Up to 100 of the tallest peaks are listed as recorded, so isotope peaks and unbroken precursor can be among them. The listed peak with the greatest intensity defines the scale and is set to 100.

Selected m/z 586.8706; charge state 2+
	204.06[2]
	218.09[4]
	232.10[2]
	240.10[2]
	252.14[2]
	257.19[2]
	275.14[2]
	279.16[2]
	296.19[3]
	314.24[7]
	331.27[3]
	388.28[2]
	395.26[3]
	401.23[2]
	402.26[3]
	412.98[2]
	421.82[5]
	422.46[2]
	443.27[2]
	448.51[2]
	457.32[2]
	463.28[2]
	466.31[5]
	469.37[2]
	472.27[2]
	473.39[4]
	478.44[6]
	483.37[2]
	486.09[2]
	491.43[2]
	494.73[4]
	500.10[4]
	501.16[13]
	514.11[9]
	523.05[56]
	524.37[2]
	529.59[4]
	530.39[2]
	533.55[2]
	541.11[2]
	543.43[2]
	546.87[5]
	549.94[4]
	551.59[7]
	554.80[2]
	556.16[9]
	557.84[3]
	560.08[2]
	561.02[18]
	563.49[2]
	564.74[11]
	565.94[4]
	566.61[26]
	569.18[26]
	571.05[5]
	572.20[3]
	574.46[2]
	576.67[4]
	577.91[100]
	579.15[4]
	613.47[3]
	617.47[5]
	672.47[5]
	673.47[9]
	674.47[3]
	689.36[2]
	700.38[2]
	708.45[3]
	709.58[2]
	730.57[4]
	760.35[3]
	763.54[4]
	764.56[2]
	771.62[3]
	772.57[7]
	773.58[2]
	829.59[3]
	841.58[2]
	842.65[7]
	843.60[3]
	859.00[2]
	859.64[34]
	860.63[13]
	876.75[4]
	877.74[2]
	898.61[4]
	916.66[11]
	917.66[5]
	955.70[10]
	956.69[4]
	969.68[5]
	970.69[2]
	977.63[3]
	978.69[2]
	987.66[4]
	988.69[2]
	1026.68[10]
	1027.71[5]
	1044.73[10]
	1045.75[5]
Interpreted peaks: 296.19 [b2-H2O]; 331.27 [y3]; 402.26 [y4]; 473.39 [y5]; 514.11 [b10++ or y10-H2O++]; 523.05 [y10++]; 577.91 [precursor-H2O++]; 613.47 [b5]; 672.47 [a6]; 673.47 [y7]; 674.47 [y7 isotope]; 771.62 [b7]; 772.57 [y8]; 773.58 [y8 isotope]; 841.58 [y9-H2O]; 859.64 [y9]; 860.63 [y9 isotope]; 955.70 [b9]; 956.69 [b9 isotope]; 1026.68 [b10]; 1044.73 [y10]; 1045.75 [y10 isotope]
Candidate sequences: {"KK[+57.0215]SVLSAALAK": 0.30, "[+57.0215]-KKSVLSAALAK": 0.25, "K[+57.0215]KSVLSAALAK": 0.15}
The peaks do not settle the modification site.
Observed mass: 1171.727 Da

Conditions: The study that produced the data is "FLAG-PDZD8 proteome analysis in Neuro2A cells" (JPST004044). The sample was taken from Mus musculus. FLAG immunopurification from whole cell extracts, SDS-PAGE with silver staining, shotgun LC-MS/MS on an LTQ Orbitrap. Sample conditions: strain: Neuro2A; material: cells; extract: FLAG immunoprecipitate. The peptides come from proteins digested with trypsin. MS/MS acquired on LTQ Orbitrap. Expect fragment mass errors of up to 0.5 m/z.